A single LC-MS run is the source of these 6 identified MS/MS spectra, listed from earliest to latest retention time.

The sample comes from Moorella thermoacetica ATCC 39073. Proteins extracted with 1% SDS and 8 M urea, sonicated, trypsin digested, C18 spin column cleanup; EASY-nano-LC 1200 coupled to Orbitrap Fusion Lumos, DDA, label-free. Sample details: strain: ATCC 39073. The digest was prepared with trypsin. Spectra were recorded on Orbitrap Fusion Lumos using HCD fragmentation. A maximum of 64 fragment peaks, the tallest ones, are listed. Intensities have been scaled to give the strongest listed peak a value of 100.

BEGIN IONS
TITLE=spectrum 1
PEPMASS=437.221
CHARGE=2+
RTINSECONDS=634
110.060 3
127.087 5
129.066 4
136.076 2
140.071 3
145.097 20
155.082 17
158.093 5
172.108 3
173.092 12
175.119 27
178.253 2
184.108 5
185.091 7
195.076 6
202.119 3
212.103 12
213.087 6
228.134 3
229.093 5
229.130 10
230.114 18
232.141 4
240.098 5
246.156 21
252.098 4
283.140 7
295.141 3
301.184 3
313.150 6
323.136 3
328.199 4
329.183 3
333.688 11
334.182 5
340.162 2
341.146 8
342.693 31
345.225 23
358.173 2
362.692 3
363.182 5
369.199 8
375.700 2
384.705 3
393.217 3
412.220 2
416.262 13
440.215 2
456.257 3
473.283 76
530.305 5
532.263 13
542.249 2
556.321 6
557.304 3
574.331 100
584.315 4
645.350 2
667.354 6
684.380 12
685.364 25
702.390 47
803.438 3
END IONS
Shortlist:
1) GGNIYHGR	probable, 90%
Mods: none
Neutral mass: 872.427 Da
Marked peaks: y1 (175.119) | y4 (532.263) | y3 (369.199) | y1-NH3 (158.093) | b3 (229.093) | y2 (232.141) | imm Y (136.076) | y5 (645.350)
Another precursor seems to contribute: ATQTGAVAR, charge 2, m/z 437.74; its peaks: b2 (173.092) | y2 (246.156) | y3 (345.225) | y4 (416.262) | y5 (473.283) | y6 (574.331) | y7 (702.390) | y8 (803.438)

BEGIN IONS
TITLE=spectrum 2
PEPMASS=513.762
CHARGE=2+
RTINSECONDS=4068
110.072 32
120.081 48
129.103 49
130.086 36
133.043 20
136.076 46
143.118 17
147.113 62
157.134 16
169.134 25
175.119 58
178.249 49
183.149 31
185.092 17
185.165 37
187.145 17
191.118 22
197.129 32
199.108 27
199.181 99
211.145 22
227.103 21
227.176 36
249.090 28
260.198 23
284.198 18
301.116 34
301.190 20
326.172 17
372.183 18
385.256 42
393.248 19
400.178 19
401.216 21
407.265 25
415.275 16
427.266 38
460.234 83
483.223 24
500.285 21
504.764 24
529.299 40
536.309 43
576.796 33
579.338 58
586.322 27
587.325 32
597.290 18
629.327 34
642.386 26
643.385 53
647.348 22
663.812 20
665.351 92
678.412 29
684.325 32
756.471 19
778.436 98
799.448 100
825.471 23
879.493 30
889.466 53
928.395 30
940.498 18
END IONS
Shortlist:
1) M(ox)TLEEFLK	secure, 99%
Mods: oxidation on M1
Neutral mass: 1025.509 Da
Marked peaks: y6 (778.436) | y5 (665.351) | y1 (147.113) | y1-H2O (129.103) | imm F (120.081) | y4 (536.309) | y1-NH3 (130.086) | b2 (249.090) | y3 (407.265) | y2 (260.198) | b2-CH4SO (185.092)
Another precursor seems to contribute: LLGLEVPER, charge 2, m/z 513.30; its peaks: y1 (175.119) | b2 (227.176) | b3 (284.198) | y3 (401.216) | y4 (500.285) | y5 (629.327)

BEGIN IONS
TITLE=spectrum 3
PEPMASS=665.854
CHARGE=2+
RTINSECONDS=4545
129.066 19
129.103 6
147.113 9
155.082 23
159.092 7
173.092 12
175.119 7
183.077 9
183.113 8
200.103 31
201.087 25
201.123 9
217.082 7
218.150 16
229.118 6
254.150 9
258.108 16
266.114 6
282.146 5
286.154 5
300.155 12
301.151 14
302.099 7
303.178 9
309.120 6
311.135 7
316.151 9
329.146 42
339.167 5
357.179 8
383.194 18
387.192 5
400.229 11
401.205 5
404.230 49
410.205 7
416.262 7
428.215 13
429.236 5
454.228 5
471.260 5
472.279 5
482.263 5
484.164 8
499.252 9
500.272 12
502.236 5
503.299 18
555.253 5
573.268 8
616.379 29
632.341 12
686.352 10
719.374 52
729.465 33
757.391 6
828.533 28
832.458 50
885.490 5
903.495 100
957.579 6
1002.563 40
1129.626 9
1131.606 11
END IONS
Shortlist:
1) AGAEVALSEVWAK	secure, 99%
Mods: none
Neutral mass: 1329.693 Da
Marked peaks: y8 (903.495) | y6 (719.374) | y7 (832.458) | y3 (404.230) | b4 (329.146) | y9 (1002.563) | b3 (200.103) | int(AE) (201.087) | b2 (129.066) | y4 (503.299) | int(GAE) (258.108) | y2 (218.150) | a4 (301.151) | b5 (428.215) | int(AEV) (300.155) | int(AE-CO) (173.092) | y5 (632.341) | y10 (1131.606) | int(SEV) (316.151) | y2-NH3 (201.123) | b6 (499.252) | y1 (147.113) | int(AE-H2O) (183.077) | int(GAEV) (357.179) | imm W (159.092) | b4-H2O (311.135) | int(SE) (217.082) | b5-H2O (410.205) | int(EV) (229.118) | y1-H2O (129.103) | int(LSEV) (429.236) | int(ALSE) (401.205) | int(VW) (286.154) | y8-H2O (885.490) | a6 (471.260) | int(AEV-H2O) (282.146)

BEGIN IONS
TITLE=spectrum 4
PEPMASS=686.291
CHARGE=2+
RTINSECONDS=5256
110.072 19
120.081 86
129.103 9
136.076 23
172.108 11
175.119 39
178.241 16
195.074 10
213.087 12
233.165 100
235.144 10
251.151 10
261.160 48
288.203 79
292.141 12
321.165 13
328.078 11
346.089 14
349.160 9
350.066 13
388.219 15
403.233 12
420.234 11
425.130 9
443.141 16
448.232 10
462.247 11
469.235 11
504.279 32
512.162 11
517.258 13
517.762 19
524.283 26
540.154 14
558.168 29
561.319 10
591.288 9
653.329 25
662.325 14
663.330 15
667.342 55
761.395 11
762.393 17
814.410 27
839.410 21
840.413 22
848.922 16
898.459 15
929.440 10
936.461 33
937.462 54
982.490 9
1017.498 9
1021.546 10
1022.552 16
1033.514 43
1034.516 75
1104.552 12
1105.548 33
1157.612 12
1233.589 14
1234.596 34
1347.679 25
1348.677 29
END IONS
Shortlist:
1) (pyro)-QTDDDFYTDLR	secure, 99%
Mods: cyclisation to pyroglutamate on the N-terminus
Neutral mass: 1370.567 Da
Marked peaks: imm F (120.081) | y2 (288.203) | y5 (667.342) | y1 (175.119) | y4 (504.279) | b5 (558.168) | y6 (814.410) | imm Y (136.076) | b4 (443.141) | int(DDD) (346.089) | b5-H2O (540.154) | y3 (403.233) | b2 (213.087) | b2-H2O (195.074) | y7 (929.440) | b4-H2O (425.130)
Another precursor seems to contribute: LFVGPGHLEAPPWESVYR, charge 3, m/z 685.36; its peaks: b2 (261.160) | y4 (524.283) | y5 (653.329) | y6 (839.410) | y7 (936.461) | b10 (1021.546) | y8 (1033.514) | y9 (1104.552) | y10 (1233.589)

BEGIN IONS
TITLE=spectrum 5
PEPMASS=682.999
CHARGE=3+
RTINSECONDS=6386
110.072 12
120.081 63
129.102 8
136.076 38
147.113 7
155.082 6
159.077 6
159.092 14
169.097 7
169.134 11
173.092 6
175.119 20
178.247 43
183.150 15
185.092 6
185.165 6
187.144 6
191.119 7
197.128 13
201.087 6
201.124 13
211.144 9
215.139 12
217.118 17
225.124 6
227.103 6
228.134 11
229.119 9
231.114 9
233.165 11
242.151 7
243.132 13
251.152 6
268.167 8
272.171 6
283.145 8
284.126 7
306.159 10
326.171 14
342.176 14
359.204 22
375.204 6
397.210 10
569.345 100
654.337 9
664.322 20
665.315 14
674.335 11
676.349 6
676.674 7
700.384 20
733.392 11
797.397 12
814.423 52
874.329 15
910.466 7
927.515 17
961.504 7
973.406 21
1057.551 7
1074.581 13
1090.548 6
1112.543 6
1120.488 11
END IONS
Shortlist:
1) WGEDMSPAVFLNMPLPSR	probable, 90%
Mods: none
Neutral mass: 2045.975 Da
Marked peaks: y5 (569.345) | imm F (120.081) | y7 (814.423) | y3 (359.204) | b9 (973.406) | y6 (700.384) | y1 (175.119) | y8 (927.515) | b8 (874.329) | int(PL-CO) (183.150) | imm W (159.092) | y3-NH3 (342.176) | y9 (1074.581) | y7-NH3 (797.397) | y4-NH3++ (228.134) | b10 (1120.488) | int(PL) (211.144) | int(PAV) (268.167) | y8-NH3 (910.466) | y9-NH3 (1057.551) | int(PA) (169.097) | int(SP) (185.092) | int(FLN) (375.204)

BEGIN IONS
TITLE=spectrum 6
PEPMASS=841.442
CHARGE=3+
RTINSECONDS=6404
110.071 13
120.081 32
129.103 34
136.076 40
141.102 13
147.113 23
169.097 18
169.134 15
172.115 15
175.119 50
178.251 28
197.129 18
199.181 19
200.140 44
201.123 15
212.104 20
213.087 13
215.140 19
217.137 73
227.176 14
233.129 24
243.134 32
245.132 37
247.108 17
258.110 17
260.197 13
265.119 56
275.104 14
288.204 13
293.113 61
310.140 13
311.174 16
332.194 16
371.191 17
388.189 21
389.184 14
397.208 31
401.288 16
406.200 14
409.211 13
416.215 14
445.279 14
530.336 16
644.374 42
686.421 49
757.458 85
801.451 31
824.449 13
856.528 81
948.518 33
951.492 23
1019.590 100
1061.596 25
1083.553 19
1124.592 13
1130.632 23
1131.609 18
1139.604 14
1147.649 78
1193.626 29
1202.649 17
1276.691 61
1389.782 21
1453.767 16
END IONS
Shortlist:
1) MLLSSLTDDELDKLFDGVILER	probable, 90%
Mods: none
Neutral mass: 2521.304 Da
Marked peaks: a2 (217.137) | y1 (175.119) | y6 (686.421) | b2 (245.132) | y8 (948.518) | imm F (120.081) | y7 (801.451) | y9 (1061.596) | y4 (530.336) | y20++ (1139.604)
Another precursor seems to contribute: EYLEQYVLNELIR, charge 2, m/z 841.44; its peaks: y2 (288.204) | b2 (293.113) | y3 (401.288) | b3 (406.200) | y5 (644.374) | y6 (757.458) | y7 (856.528) | y8 (1019.590) | y9 (1147.649) | y10 (1276.691) | y11 (1389.782)